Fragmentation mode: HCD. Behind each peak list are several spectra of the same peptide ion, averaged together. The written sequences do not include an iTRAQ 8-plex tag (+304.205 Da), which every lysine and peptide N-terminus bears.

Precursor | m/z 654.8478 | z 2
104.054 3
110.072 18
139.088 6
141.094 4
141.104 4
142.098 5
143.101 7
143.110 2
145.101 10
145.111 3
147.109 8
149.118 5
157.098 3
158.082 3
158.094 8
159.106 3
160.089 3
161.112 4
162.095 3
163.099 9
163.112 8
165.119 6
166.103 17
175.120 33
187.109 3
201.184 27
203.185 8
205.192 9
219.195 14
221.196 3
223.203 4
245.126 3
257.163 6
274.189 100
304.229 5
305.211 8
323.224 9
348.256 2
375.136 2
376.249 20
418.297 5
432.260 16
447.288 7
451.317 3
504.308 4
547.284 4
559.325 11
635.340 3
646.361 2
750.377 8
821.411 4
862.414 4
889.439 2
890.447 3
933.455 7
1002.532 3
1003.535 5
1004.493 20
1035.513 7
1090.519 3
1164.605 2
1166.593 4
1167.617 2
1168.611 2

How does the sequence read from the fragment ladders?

The precursor ion (m/z 654.8478, charge 2+) has a neutral mass of 1307.681 Da.

y series, C-terminal residue first, counted from water plus a proton (19.018):
y1 175.120: +156.102 = R
y2 274.189: +99.069 = V
y(n) 559.325: +285.136 = a mass that would fit E + R, or V + W
y(n) 862.414: +303.089 = residues left unassigned
y(n) 933.455: +71.041 = A
Subtracting the last y ion from MH+: 375.23 = A with the terminal +304.21

b series | from N-terminus | start H+ (1.007):
b1 376.249: +375.242 = A with the terminal +304.21
b2 447.288: +71.039 = A
b3 504.308: +57.020 = G
b4 635.340: +131.032 = M
b5 750.377: +115.037 = D
b6 821.411: +71.034 = A
b8 1035.513: +214.102 = a mass that would fit D + V
Step from the last b ion to MH+ less water: 255.16 = a mass that would fit R + V

Putting the steps together: AAGMDA[gap 214.102]VR. This is not a full sequence.

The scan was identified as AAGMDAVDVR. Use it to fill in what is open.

214.102 = VD (calculated 214.095)
The whole peptide comes to 1307.681 Da, against 1307.681 measured.

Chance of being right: 99%
Peaks accounted for: 104.054 imm M, 158.094 y1-NH3, 175.120 y1, 257.163 y2-NH3, 274.189 y2, 305.211 tag ion, 348.256 a1, 375.136 internal AGMD, 376.249 b1, 447.288 b2, 504.308 b3, 559.325 y5, 635.340 b4, 750.377 b5, 821.411 b6, 862.414 y8, 933.455 y9, 1035.513 b8